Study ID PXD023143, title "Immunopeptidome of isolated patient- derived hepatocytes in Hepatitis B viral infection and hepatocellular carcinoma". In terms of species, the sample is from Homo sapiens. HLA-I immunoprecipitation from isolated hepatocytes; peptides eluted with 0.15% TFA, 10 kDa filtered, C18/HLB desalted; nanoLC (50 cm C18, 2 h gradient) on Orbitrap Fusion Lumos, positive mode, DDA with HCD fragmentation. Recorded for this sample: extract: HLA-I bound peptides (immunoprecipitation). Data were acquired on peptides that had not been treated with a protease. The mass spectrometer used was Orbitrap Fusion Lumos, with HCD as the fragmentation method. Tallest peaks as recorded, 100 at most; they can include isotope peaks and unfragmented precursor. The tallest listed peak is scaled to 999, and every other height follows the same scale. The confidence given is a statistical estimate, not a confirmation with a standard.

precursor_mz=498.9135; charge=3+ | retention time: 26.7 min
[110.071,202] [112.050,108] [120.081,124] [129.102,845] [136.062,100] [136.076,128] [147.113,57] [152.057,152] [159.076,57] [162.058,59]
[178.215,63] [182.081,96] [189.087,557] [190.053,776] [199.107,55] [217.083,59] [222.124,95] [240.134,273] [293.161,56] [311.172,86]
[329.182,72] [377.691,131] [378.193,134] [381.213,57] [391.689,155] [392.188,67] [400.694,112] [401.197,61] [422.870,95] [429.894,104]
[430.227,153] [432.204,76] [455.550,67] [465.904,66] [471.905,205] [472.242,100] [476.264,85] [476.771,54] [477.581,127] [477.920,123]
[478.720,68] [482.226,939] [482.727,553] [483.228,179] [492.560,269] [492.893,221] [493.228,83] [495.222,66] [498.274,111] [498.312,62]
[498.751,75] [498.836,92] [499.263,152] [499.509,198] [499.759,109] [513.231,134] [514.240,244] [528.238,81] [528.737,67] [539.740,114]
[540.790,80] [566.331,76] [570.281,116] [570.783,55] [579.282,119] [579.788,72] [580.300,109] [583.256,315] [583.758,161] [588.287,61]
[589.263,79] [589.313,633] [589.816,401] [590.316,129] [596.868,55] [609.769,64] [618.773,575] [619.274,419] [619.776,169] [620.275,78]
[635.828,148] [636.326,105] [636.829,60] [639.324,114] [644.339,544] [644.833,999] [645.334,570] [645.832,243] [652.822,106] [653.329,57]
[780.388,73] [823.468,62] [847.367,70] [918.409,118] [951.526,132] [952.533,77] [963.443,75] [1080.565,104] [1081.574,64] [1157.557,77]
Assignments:
* 147.113 = y1 +K
* 381.213 = y3 +SF
* 566.331 = y5 +GK
* 823.468 = y7 +EK
* 951.526 = y9 +GA
* 476.264 = y9(2+)
* 1080.565 = y10 +E
* 540.790 = y10(2+)
* 589.313 = y11(2+) +P
* 190.053 = b1 +[Acetyl]-M[Oxidation]
* 129.102 = y1-18
* 644.339 = y12-18(2+)
* 644.833 = y12-17(2+)
* 162.058 = a1
* 477.581 = precursor-64(3+)
* 311.172 = AEK-18 internal
* 329.182 = AEK internal
* 120.081 = imm(F)
* 477.920 = precursor-64(3+) iso1
* 589.816 = y11(2+) iso1
* 590.316 = y11(2+) iso2
* 645.334 = y12-17(2+) iso1
* 645.832 = y12-17(2+) iso2
* 952.533 = y9 iso1
* 1081.574 = y10 iso1
Proposed sequence: [Acetyl]-M[Oxidation]QPEGAEKGKSFK, firm, 99%
Elemental formula: C64H103N17O22S
Matched intensity: 38%
Cleavages seen: 8 of 12
Source protein: Aquaporin-9 (AQP9, O43315)
Protein positions: 1-13
Neutral mass: 1493.719 Da
Residues whose order the peaks leave open: G5-A6, E7-K8, G9-K10, S11-F12